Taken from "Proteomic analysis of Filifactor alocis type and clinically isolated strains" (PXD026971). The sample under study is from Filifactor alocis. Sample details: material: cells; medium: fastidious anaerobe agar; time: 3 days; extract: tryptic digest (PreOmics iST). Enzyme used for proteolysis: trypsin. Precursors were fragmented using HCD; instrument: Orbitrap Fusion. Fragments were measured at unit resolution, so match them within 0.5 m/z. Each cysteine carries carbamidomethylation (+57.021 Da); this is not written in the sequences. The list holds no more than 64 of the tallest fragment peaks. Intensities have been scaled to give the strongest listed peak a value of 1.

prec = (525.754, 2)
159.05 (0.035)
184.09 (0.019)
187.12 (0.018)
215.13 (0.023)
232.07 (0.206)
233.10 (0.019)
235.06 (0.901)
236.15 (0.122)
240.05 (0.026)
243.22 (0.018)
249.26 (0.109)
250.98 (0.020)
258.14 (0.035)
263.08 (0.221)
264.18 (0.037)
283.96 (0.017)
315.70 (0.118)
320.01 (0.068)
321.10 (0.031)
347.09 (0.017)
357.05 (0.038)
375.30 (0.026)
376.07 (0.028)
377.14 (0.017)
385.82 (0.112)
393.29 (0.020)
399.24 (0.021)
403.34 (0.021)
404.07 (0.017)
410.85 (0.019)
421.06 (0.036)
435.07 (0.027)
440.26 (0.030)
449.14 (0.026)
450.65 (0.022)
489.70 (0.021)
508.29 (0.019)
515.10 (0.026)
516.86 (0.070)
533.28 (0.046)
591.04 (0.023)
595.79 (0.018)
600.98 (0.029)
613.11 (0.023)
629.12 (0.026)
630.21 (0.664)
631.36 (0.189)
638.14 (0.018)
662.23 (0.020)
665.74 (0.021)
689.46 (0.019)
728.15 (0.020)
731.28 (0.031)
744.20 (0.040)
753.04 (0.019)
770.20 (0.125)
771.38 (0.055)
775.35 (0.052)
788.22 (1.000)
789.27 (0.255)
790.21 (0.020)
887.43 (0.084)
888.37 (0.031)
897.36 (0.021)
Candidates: {"YVGTPWDGR": "confident"}
Formula: C48H67N13O14; Share of listed intensity explained: 76%; Bonds covered: 6 of 8; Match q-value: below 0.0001; Protein's organism: Filifactor alocis
Peak assignments: imm W at 159.05, y2-NH3 at 215.13, y2 at 232.07, a2 at 235.06, b2 at 263.08, y5 2+ at 315.70, b3 at 320.01, y7-H2O 2+ at 385.82, b4 at 421.06, y4-H2O at 515.10, y4 at 533.28, y5-NH3 at 613.11, y5 at 630.21, y5 M+1 at 631.36, y6 at 731.28, y7-H2O at 770.20, y7 at 788.22, y7 M+1 at 789.27, y8 at 887.43, y8 M+1 at 888.37